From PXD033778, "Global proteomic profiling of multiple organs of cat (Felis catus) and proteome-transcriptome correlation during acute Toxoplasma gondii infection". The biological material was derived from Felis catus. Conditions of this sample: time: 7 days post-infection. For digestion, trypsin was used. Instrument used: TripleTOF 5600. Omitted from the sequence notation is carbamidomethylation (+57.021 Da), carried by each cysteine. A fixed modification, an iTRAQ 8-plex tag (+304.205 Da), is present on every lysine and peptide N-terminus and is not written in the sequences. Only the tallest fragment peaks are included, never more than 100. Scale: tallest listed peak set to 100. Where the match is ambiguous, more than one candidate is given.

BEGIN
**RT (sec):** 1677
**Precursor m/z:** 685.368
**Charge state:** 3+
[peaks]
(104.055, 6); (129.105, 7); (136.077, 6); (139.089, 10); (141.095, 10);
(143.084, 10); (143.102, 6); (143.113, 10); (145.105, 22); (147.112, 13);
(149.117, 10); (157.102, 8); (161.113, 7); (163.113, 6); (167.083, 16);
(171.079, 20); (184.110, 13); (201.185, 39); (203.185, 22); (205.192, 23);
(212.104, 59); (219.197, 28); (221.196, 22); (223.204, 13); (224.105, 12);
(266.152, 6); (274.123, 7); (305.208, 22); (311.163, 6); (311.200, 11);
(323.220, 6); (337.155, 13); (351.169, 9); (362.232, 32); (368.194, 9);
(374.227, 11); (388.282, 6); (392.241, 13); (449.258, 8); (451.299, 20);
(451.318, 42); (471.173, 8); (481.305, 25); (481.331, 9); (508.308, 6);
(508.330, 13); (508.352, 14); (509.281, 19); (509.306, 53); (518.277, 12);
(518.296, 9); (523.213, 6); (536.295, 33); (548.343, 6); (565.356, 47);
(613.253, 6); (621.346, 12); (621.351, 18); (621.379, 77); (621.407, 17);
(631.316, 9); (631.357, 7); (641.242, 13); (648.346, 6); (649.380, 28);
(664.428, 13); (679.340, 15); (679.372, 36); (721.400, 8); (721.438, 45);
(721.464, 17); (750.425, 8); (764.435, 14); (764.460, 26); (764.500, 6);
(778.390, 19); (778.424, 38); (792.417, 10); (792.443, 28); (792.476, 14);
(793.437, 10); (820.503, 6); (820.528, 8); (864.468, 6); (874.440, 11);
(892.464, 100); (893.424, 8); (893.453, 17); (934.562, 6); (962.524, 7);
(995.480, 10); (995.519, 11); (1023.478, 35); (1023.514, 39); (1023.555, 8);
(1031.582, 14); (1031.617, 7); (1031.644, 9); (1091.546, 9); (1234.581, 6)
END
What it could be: {"SGSLENMPNVGVNK": 0.99}
Chemical formula: C73[13C]14H148N24[15N]2O28S | Bond coverage: 13 of 13 | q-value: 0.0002 | Residues whose order the peaks leave open: none
Fragment matches: 104.055 = imm M; 368.194 = PNVG internal; 392.241 = b1; 449.258 = b2; 451.318 = y1; 508.308 = a3; 518.296 = b3-H2O; 536.295 = b3; 548.343 = y2-NH3; 565.356 = y2; 649.380 = b4; 664.428 = y3; 679.372 = p-H2O+++; 721.438 = y4; 750.425 = a5; 778.424 = b5; 820.528 = y5; 864.468 = a6; 874.440 = b6-H2O; 892.464 = b6; 934.562 = y6; 1023.514 = b7; 1031.617 = y7; 1234.581 = b9